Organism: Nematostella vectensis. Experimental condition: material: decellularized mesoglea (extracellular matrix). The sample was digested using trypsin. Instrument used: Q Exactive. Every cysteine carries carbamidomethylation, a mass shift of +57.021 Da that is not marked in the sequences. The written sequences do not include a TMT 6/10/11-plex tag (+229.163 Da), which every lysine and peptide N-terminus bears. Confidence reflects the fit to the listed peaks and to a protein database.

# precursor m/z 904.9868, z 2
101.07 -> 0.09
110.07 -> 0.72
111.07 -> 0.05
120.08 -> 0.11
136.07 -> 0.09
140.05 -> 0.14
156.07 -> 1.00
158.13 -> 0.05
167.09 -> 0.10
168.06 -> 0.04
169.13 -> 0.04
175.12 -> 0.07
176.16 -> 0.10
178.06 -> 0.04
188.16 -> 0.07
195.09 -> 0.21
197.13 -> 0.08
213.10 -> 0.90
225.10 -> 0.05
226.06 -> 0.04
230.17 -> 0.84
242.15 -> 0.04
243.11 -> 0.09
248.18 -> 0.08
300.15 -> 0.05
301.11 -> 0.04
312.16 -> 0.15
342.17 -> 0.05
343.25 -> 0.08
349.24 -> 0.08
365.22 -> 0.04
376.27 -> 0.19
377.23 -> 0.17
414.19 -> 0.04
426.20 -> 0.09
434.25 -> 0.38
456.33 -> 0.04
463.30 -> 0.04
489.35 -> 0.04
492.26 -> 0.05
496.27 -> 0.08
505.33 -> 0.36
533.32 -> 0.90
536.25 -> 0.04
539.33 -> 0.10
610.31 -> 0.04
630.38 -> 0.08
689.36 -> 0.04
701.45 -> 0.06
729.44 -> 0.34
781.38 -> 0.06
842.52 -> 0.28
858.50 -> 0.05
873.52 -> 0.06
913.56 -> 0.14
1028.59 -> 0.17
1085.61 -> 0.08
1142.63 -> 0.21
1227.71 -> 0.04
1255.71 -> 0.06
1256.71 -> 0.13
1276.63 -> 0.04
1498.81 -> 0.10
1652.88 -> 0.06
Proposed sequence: FGVPVLADGGIQNVGH, probability 99%
PTMs: only the fixed ones; Calculated monoisotopic mass: 1807.9784 Da; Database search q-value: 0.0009; From protein: Inosine-5'-monophosphate dehydrogenase (NEMVEDRAFT_v1g177384, A7RG06); Protein positions: 357-372; Taxon: Nematostella vectensis; Precursor neutral mass: 1807.959 Da; Cleavage: one end was not made by the enzyme; Order not fixed by the main ion series: none
Assignments:
156.07	y(1)
533.32	b(3)
213.10	y(2)
230.17	cleaved tag
110.07	imm H
434.25	b(2)
505.33	a(3)
729.44	b(5)
842.52	b(6)
195.09	y(2)-H2O
1142.63	b(10)
377.23	b(1)
1028.59	b(8)
312.16	y(3)
913.56	b(7)
120.08	imm F
101.07	imm Q
243.11	internal QN
426.20	y(4)
349.24	a(1)
496.27	internal PVLAD
630.38	b(4)
1085.61	b(9)
197.13	internal VP
1255.71	b(11)
781.38	y(8)
701.45	a(5)
342.17	internal QNV
111.07	imm H isotope
300.15	internal LAD
1227.71	a(11)
242.15	internal IQ
169.13	internal VP-CO
301.11	internal ADGG